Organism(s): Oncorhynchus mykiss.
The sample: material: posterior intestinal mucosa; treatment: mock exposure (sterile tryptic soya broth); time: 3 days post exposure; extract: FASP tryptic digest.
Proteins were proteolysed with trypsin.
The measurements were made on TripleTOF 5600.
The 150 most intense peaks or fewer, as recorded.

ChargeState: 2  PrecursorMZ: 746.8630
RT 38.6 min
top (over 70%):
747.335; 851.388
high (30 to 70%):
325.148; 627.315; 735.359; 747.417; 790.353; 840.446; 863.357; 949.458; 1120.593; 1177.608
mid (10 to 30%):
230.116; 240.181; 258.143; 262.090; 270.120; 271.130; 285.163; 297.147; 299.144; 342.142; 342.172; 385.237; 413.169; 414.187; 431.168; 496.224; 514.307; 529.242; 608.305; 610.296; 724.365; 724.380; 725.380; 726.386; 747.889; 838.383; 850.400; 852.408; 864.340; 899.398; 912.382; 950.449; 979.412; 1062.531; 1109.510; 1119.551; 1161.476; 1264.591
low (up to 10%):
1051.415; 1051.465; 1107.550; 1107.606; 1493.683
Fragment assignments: b(3) = 230.116, y(2)-H2O = 258.143, b(6)-H2O = 413.169, y(7) = 735.359, y(8) = 850.400, y(9) = 949.458, y(10) = 1062.531, y(11) = 1119.551
Interpretation: SAASGGLVDAGPAYEK
Estimated confidence: 90%
Chemical formula: C64H101N17O24
Precursor error: -6.1 ppm
Share of listed intensity explained: 16%
Bonds covered: 6 of 15
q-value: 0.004
Measured neutral mass: 1491.711 Da
Residues the ladder does not order: S1-A3, S4-G5, A10-K16